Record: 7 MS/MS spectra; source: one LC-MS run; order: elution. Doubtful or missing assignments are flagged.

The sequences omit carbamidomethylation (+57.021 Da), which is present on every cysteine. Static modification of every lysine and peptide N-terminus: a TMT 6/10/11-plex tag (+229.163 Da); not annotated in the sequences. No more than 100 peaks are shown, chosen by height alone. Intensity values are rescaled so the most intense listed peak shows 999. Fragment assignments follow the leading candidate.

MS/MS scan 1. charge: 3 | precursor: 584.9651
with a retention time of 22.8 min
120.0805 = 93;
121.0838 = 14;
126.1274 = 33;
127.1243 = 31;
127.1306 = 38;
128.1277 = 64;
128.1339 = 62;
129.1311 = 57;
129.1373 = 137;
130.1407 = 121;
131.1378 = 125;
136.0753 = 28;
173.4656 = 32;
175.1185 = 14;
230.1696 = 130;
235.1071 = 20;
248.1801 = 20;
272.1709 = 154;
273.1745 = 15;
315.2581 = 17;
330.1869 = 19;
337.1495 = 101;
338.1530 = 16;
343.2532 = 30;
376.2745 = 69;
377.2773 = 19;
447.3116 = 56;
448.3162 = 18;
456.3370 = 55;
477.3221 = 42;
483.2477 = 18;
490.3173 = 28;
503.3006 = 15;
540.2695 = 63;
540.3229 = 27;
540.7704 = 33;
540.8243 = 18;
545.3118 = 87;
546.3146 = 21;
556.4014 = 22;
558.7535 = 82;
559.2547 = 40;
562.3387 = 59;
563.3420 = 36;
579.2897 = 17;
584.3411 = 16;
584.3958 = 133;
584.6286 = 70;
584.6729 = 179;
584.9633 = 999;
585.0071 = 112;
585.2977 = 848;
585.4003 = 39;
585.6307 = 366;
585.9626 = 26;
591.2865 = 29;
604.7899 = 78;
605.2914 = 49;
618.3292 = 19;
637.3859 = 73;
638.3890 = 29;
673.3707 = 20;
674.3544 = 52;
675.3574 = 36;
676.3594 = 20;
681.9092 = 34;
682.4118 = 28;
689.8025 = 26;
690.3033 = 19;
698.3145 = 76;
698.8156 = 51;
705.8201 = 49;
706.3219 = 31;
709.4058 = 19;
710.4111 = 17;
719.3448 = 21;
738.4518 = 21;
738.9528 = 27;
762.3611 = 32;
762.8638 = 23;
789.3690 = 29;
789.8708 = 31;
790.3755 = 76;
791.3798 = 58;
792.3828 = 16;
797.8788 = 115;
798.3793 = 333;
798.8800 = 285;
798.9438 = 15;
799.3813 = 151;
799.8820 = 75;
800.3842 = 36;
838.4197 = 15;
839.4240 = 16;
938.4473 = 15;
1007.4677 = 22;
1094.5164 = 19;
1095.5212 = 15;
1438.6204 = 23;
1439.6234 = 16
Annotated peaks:
376.2745	y(1)+ +K
490.3173	y(2)+ +N
637.3859	y(3)+ +F
540.2695	y(7)++
604.7899	y(8)++ +E
705.8201	y(10)++ +SD
343.2532	b(1)+ +I
545.3118	b(3)+ +SD
674.3544	b(4)+ +E
315.2581	a(1)+
579.2897	precursor-NH3+++
584.9633	precursor+++
120.0805	imm F
136.0753	imm Y
230.1696	cleaved tag
126.1274	tag reporter
127.1243	tag reporter
127.1306	tag reporter
128.1277	tag reporter
128.1339	tag reporter
129.1311	tag reporter
129.1373	tag reporter
130.1407	tag reporter
131.1378	tag reporter
121.0838	imm F 13C
377.2773	y(1)+ 13C
540.7704	y(7)++ 13C
546.3146	b(3)+ 13C
585.2977	precursor+++ 13C
585.6307	precursor+++ 13C2
585.9626	precursor+++ 13C3
605.2914	y(8)++ 13C
638.3890	y(3)+ 13C
675.3574	b(4)+ 13C
676.3594	b(4)+ 13C2
706.3219	y(10)++ 13C
Likeliest peptide: ISDEYAADFNK with a sodium ion in place of a proton (+21.982 Da) (unlocalised) (confidence 90%)
From protein: Mitochondrial heat shock protein 60-like protein (CTHT_0006080, G0RYB3)

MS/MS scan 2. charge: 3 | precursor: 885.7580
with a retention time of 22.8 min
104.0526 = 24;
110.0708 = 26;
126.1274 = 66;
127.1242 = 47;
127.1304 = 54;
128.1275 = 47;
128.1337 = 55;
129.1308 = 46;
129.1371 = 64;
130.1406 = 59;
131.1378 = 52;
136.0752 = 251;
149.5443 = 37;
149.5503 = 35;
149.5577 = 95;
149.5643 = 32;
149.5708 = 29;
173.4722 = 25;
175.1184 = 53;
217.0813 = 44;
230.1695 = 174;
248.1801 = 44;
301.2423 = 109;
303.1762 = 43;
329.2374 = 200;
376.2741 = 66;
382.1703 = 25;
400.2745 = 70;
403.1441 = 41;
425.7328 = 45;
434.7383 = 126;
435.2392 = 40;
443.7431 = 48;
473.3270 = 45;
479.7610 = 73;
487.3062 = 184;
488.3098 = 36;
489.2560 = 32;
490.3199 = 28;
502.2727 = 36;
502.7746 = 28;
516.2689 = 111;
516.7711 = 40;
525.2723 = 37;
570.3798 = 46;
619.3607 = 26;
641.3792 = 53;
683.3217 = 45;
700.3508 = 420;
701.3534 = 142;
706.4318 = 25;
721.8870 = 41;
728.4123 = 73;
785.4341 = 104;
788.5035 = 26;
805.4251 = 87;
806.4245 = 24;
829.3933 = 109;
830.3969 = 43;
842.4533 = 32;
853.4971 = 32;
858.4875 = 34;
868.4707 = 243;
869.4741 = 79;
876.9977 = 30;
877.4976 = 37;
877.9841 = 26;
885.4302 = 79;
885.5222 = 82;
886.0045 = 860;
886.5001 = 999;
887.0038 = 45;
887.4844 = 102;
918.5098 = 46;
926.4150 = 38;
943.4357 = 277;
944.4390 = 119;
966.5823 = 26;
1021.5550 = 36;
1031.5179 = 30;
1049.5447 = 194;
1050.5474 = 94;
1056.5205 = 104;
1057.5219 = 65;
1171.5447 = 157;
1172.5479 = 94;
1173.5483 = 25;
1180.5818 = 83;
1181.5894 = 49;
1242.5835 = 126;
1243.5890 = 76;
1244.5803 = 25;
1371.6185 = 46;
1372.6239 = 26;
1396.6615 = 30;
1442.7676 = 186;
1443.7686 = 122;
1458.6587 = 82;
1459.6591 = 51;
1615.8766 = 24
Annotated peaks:
175.1184	y(1)+ +R
303.1762	y(2)+ +Q
489.2560	y(3)+ +W
700.3508	y(5)+ +PN
829.3933	y(6)+ +E
943.4357	y(7)+ +N
1056.5205	y(8)+ +I
1171.5447	y(9)+ +D
1242.5835	y(10)+ +A
1371.6185	y(11)+ +E
1458.6587	y(12)+ +S
400.2745	b(2)+ +AV
487.3062	b(3)+ +S
641.3792	b(5)+ +PG
728.4123	b(6)+ +S
785.4341	b(7)+ +G
1049.5447	b(9)+ +TY
683.3217	y(5)-NH3+
926.4150	y(7)-NH3+
868.4707	b(8)-H2O+
1021.5550	a(9)+
217.0813	int SE
403.1441	int SEAD
104.0526	imm M
136.0752	imm Y
230.1695	cleaved tag
126.1274	tag reporter
127.1242	tag reporter
127.1304	tag reporter
128.1275	tag reporter
128.1337	tag reporter
129.1308	tag reporter
129.1371	tag reporter
130.1406	tag reporter
131.1378	tag reporter
488.3098	b(3)+ 13C
701.3534	y(5)+ 13C
830.3969	y(6)+ 13C
869.4741	b(8)-H2O+ 13C
944.4390	y(7)+ 13C
1050.5474	b(9)+ 13C
1057.5219	y(8)+ 13C
1172.5479	y(9)+ 13C
1173.5483	y(9)+ 13C2
1243.5890	y(10)+ 13C
1372.6239	y(11)+ 13C
1459.6591	y(12)+ 13C
Likeliest peptide: AVSPGSGTYM[Oxidation]SEADINEPNWQR as its M+1 isotope (confidence 90%)
Elemental formula: C110[13C]4H173N30[15N]O40S
From protein: Isoamyl alcohol oxidase-like protein (CTHT_0064240, G0SEM1)
Order taken from the database: A1-V2, P4-G5, T8-Y9, P18-N19

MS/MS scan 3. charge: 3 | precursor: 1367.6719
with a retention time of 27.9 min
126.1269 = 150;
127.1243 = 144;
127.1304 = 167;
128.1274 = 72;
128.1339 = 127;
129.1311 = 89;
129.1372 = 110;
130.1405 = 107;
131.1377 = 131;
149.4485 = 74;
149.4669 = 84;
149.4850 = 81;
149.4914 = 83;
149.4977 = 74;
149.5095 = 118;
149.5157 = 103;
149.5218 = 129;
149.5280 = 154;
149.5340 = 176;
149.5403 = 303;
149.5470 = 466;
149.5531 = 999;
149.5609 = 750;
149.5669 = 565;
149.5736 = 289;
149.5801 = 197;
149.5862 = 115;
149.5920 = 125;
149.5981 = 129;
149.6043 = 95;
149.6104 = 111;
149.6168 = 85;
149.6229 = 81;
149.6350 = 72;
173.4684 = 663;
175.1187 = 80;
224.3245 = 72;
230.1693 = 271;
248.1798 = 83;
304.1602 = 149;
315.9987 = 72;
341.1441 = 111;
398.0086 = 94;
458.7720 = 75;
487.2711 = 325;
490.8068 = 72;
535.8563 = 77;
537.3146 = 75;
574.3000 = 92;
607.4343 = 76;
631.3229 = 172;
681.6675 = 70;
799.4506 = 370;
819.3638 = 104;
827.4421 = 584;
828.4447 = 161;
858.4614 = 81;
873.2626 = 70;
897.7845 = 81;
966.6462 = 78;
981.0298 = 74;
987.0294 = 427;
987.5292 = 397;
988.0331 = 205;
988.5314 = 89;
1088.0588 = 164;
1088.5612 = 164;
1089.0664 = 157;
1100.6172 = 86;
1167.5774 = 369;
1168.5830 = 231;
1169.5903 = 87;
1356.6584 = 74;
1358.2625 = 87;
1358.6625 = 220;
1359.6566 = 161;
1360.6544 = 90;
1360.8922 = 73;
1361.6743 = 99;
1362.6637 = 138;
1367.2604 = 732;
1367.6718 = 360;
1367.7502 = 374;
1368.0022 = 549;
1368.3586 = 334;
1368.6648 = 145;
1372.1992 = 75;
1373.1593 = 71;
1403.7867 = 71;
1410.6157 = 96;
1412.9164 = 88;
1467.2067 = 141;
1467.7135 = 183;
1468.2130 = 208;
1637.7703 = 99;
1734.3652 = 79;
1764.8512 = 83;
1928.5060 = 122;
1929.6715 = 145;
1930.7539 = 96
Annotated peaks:
175.1187	y(1)+ +R
304.1602	y(2)+ +E
819.3638	y(7)+
1358.6625	y(12)+
858.4614	y(13)++ +K
987.0294	y(16)++ +GTV
1088.0588	y(18)++ +SN[Deamidated]
1467.2067	y(24)++
487.2711	b(3)+ +AAD
574.3000	b(4)+ +S
631.3229	b(5)+ +G
827.4421	b(7)+ +PV
1167.5774	b(10)+ +PQD
1362.6637	b(22)-H2O++
799.4506	a(7)+
341.1441	int PQD
230.1693	cleaved tag
126.1269	tag reporter
127.1243	tag reporter
127.1304	tag reporter
128.1274	tag reporter
128.1339	tag reporter
129.1311	tag reporter
129.1372	tag reporter
130.1405	tag reporter
131.1377	tag reporter
828.4447	b(7)+ 13C
987.5292	y(16)++ 13C
988.0331	y(16)++ 13C2
988.5314	y(16)++ 13C3
1088.5612	y(18)++ 13C
1089.0664	y(18)++ 13C2
1168.5830	b(10)+ 13C
1169.5903	b(10)+ 13C2
1359.6566	y(12)+ 13C
1360.6544	y(12)+ 13C2
1467.7135	y(24)++ 13C
1468.2130	y(24)++ 13C2
Likeliest peptide: AADSGPVPQDPTVCWDSN[Deamidated]GTVKPISLEAMSPEER as its M+1 isotope (confidence 90%)
Elemental formula: C170[13C]8H281N43[15N]2O61S2
From protein: GYF domain-containing protein (CTHT_0064880, G0SG34)
Order taken from the database: A1-D3, P6-V7, P8-D10, P11-D16, S17-N18, G19-V21, P23-E27, A28-E32

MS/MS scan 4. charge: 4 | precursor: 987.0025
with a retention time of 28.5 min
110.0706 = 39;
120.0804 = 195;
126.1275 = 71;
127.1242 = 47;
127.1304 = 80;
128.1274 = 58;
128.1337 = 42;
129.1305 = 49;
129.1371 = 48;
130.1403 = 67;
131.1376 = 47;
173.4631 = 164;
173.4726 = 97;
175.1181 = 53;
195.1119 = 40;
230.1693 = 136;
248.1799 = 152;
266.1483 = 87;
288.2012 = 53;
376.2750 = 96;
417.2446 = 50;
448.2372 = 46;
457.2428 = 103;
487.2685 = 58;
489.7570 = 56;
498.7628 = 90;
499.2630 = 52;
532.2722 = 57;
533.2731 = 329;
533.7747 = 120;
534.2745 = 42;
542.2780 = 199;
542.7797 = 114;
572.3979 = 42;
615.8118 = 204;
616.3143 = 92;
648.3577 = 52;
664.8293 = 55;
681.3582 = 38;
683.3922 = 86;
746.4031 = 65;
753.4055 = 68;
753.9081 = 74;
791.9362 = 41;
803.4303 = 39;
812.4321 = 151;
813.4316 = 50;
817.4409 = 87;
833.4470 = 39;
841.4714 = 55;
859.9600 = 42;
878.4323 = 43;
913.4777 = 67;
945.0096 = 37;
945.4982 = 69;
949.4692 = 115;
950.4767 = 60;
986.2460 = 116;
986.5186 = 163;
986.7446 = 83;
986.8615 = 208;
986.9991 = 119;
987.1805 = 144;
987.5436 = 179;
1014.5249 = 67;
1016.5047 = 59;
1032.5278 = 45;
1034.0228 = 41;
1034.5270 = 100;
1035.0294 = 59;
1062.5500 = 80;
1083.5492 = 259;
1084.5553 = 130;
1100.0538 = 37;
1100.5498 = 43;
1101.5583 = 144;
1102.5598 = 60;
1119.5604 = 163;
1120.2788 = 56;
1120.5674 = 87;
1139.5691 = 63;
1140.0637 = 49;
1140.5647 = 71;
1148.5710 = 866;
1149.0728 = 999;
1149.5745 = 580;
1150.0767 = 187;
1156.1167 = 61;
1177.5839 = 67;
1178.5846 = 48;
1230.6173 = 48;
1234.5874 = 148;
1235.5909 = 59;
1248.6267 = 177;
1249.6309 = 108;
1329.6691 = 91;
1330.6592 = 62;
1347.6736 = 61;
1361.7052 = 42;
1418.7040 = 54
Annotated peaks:
175.1181	y(1)+ +R
288.2012	y(2)+ +L
417.2446	y(3)+ +E
532.2722	y(4)+ +D
746.4031	y(6)+ +TI
817.4409	y(7)+ +A
945.4982	y(8)+ +Q
1032.5278	y(9)+ +S
1119.5604	y(10)+ +S
1234.5874	y(11)+ +D
1347.6736	y(12)+ +I
1418.7040	y(13)+ +A
1100.0538	y(21)++
1148.5710	y(22)++ +P
487.2685	b(2)+ +QE
683.3922	b(4)+ +PV
812.4321	b(5)+ +E
913.4777	b(6)+ +T
1014.5249	b(7)+ +T
1101.5583	b(8)+ +S
1248.6267	b(9)+ +F
1361.7052	b(10)+ +I
1329.6691	y(12)-H2O+
1139.5691	y(22)-H2O++
1083.5492	b(8)-H2O+
1230.6173	b(9)-H2O+
195.1119	int PP
266.1483	int PPA
120.0804	imm F
230.1693	cleaved tag
126.1275	tag reporter
127.1242	tag reporter
127.1304	tag reporter
128.1274	tag reporter
128.1337	tag reporter
129.1305	tag reporter
129.1371	tag reporter
130.1403	tag reporter
131.1376	tag reporter
533.2731	y(4)+ 13C
534.2745	y(4)+ 13C2
813.4316	b(5)+ 13C
1084.5553	b(8)-H2O+ 13C
1100.5498	y(21)++ 13C
1102.5598	b(8)+ 13C
1120.5674	y(10)+ 13C
1140.0637	y(22)-H2O++ 13C
1140.5647	y(22)-H2O++ 13C2
1149.0728	y(22)++ 13C
1149.5745	y(22)++ 13C2
1150.0767	y(22)++ 13C3
1235.5909	y(11)+ 13C
1249.6309	b(9)+ 13C
Likeliest peptide: QEPVETTSFISTVPPAPTQQSAAIDSSQATIDELR as its M+1 isotope (confidence 98%)
Elemental formula: C167[13C]4H276N43[15N]O62
From protein: Putative VAMP-associated protein (CTHT_0063680, G0SEG6)
Order taken from the database: Q1-E2, P3-V4, S11-V13, P15-A22, T30-I31

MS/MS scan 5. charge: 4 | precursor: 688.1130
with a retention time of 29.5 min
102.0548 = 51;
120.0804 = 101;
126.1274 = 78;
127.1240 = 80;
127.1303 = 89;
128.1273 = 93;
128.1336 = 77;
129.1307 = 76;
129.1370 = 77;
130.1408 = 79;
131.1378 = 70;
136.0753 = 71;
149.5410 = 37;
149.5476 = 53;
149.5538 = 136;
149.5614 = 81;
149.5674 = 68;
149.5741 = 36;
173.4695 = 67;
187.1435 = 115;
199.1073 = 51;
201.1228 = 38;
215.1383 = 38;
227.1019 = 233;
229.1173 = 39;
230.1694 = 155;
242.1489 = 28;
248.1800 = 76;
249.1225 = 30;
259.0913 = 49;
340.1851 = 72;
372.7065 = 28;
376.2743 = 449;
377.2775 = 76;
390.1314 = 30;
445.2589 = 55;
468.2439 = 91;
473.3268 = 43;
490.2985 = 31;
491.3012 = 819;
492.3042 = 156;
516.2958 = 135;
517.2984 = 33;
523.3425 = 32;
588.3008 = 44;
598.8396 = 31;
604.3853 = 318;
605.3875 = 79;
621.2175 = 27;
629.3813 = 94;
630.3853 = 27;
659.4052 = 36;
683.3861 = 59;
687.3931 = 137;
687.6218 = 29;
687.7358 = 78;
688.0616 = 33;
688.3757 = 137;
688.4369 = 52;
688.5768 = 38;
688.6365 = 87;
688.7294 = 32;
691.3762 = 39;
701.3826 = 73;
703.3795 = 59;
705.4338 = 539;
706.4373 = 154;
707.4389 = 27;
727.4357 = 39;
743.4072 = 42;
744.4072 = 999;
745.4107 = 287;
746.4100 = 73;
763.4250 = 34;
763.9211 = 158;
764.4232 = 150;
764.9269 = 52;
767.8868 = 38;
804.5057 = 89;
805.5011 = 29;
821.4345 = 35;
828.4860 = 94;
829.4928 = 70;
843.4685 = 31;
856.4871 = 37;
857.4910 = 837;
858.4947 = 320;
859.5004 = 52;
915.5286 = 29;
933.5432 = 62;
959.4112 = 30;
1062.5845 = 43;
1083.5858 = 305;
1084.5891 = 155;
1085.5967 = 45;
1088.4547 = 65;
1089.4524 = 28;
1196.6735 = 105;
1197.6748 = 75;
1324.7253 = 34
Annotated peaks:
376.2743	y(1)+ +K
491.3012	y(2)+ +D
604.3853	y(3)+ +I
705.4338	y(4)+ +T
804.5057	y(5)+ +V
933.5432	y(6)+ +E
1062.5845	y(7)+ +E
445.2589	b(2)+ +SQ
516.2958	b(3)+ +A
629.3813	b(4)+ +L
744.4072	b(5)+ +D
857.4910	b(6)+ +L
1083.5858	b(8)+ +PE
1196.6735	b(9)+ +I
1324.7253	b(10)+ +Q
915.5286	y(6)-H2O+
767.8868	y(12)-H2O++
829.4928	a(6)+
187.1435	int TI-CO
199.1073	int PE-CO
201.1228	int VT
215.1383	int TI
227.1019	int PE
229.1173	int LD
242.1489	int IQ
259.0913	int EE
340.1851	int LPE
390.1314	int MEE
468.2439	int PEIQ
102.0548	imm E
230.1694	cleaved tag
126.1274	tag reporter
127.1240	tag reporter
127.1303	tag reporter
128.1273	tag reporter
128.1336	tag reporter
129.1307	tag reporter
129.1370	tag reporter
130.1408	tag reporter
131.1378	tag reporter
377.2775	y(1)+ 13C
492.3042	y(2)+ 13C
517.2984	b(3)+ 13C
605.3875	y(3)+ 13C
630.3853	b(4)+ 13C
706.4373	y(4)+ 13C
707.4389	y(4)+ 13C2
745.4107	b(5)+ 13C
746.4100	b(5)+ 13C2
858.4947	b(6)+ 13C
859.5004	b(6)+ 13C2
1084.5891	b(8)+ 13C
1085.5967	b(8)+ 13C2
1197.6748	b(9)+ 13C
Likeliest peptide: SQALDLPEIQGSSMEEVTIDK as its M+1 isotope (confidence 99%)
Elemental formula: C112[13C]8H200N26[15N]2O42S
From protein: Inosine triphosphate pyrophosphatase (CTHT_0028050, G0S7G4)
Order taken from the database: S1-Q2, P7-E8, G11-M14

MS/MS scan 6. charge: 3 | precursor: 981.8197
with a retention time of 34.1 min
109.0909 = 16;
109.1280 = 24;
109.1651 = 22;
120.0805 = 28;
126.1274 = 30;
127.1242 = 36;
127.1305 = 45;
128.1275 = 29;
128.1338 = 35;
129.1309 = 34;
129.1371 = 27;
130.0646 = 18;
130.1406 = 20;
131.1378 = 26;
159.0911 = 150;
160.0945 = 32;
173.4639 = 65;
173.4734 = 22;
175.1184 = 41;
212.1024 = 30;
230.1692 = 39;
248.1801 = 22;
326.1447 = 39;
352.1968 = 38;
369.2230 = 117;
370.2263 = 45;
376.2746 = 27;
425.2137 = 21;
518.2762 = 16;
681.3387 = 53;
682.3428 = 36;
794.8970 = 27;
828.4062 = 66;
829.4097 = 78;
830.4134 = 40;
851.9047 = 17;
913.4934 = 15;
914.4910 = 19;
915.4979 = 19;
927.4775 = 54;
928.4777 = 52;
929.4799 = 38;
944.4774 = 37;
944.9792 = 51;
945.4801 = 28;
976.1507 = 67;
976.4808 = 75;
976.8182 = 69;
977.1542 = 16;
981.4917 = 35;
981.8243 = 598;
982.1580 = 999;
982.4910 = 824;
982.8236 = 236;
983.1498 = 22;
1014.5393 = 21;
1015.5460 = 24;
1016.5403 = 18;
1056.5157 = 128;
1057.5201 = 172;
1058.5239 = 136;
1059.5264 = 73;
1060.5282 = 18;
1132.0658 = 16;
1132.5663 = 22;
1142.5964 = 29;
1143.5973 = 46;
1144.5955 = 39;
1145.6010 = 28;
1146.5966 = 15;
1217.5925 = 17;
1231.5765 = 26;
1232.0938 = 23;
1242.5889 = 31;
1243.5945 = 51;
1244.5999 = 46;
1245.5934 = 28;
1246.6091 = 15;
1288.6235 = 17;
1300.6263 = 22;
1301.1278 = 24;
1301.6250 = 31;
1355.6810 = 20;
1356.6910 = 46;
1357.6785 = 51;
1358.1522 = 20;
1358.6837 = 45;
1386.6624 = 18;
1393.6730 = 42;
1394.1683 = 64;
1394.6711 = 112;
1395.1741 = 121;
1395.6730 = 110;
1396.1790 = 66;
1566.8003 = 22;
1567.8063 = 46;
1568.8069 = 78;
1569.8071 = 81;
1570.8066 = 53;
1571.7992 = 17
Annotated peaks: -
Likeliest peptide: unassigned

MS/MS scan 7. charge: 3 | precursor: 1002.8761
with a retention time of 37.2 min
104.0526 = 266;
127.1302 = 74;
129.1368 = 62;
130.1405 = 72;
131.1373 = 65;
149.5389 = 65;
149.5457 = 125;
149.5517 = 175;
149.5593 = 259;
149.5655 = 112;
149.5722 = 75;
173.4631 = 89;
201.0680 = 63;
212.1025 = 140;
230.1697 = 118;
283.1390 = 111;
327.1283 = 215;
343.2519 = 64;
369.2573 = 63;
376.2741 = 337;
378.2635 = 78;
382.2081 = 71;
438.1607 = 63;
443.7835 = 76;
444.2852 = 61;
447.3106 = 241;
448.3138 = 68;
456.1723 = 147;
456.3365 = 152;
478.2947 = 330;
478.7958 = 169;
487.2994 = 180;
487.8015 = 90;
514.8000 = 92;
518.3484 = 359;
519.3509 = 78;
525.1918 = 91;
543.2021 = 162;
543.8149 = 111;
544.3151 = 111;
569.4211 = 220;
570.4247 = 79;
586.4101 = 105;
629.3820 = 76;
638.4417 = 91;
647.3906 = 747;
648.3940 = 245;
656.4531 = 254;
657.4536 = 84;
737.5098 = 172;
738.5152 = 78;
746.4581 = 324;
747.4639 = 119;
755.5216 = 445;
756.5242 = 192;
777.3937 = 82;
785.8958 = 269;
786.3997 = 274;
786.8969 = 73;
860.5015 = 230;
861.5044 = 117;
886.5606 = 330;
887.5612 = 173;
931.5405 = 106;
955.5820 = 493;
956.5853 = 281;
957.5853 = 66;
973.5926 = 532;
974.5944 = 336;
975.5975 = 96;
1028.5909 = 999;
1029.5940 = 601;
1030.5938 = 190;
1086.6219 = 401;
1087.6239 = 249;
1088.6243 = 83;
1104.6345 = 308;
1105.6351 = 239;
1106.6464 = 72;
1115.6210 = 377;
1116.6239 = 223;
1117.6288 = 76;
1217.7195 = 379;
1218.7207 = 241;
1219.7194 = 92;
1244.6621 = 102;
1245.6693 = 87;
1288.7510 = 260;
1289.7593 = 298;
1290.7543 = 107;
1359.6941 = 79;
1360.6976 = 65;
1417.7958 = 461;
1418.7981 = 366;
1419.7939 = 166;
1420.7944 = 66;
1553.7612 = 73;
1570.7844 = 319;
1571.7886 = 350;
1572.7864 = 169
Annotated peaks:
376.2741	y(1)+ +K
447.3106	y(2)+ +A
518.3484	y(3)+ +A
647.3906	y(4)+ +E
746.4581	y(5)+ +V
860.5015	y(6)+ +N
931.5405	y(7)+ +A
1028.5909	y(8)+ +P
514.8000	y(8)++
1115.6210	y(9)+ +S
1244.6621	y(10)+ +E
1359.6941	y(11)+ +D
343.2519	b(1)+ +I
456.3365	b(2)+ +L
569.4211	b(3)+ +I
656.4531	b(4)+ +S
755.5216	b(5)+ +V
886.5606	b(6)+ +M
973.5926	b(7)+ +S
1104.6345	b(8)+ +M
1217.7195	b(9)+ +L
1288.7510	b(10)+ +A
1417.7958	b(11)+ +E
629.3820	y(4)-H2O+
638.4417	b(4)-H2O+
737.5098	b(5)-H2O+
955.5820	b(7)-H2O+
1086.6219	b(8)-H2O+
283.1390	int PAN
382.2081	int PANV
104.0526	imm M
230.1697	cleaved tag
127.1302	tag reporter
129.1368	tag reporter
130.1405	tag reporter
131.1373	tag reporter
448.3138	y(2)+ 13C
519.3509	y(3)+ 13C
570.4247	b(3)+ 13C
648.3940	y(4)+ 13C
657.4536	b(4)+ 13C
738.5152	b(5)-H2O+ 13C
747.4639	y(5)+ 13C
756.5242	b(5)+ 13C
861.5044	y(6)+ 13C
887.5612	b(6)+ 13C
956.5853	b(7)-H2O+ 13C
957.5853	b(7)-H2O+ 13C2
974.5944	b(7)+ 13C
975.5975	b(7)+ 13C2
1029.5940	y(8)+ 13C
1030.5938	y(8)+ 13C2
1087.6239	b(8)-H2O+ 13C
1088.6243	b(8)-H2O+ 13C2
1105.6351	b(8)+ 13C
1106.6464	b(8)+ 13C2
1116.6239	y(9)+ 13C
1117.6288	y(9)+ 13C2
1218.7207	b(9)+ 13C
1219.7194	b(9)+ 13C2
1245.6693	y(10)+ 13C
1289.7593	b(10)+ 13C
1290.7543	b(10)+ 13C2
1360.6976	y(11)+ 13C
1418.7981	b(11)+ 13C
1419.7939	b(11)+ 13C2
1420.7944	b(11)+ 13C3
Likeliest peptide: ILISVMSMLAEP[Oxidation]NDESPANVEAAK as its M+3 isotope (confidence 90%)
Elemental formula: C124[13C]8H221N29[15N]2O43S2
From protein: E2 ubiquitin-conjugating enzyme (CTHT_0065240, G0SG68)
Order taken from the database: P12-N13

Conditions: In terms of species, the sample is from Thermochaetoides thermophila. Sample details: strain: CGMCC 3.17990; material: mycelium; medium: CCM medium; time: 3 days growth; temperature: 30, 50 and 55 °C mixed in one TMT set; fraction: 10. The peptides come from proteins digested with trypsin. These are HCD spectra acquired on Q Exactive Plus.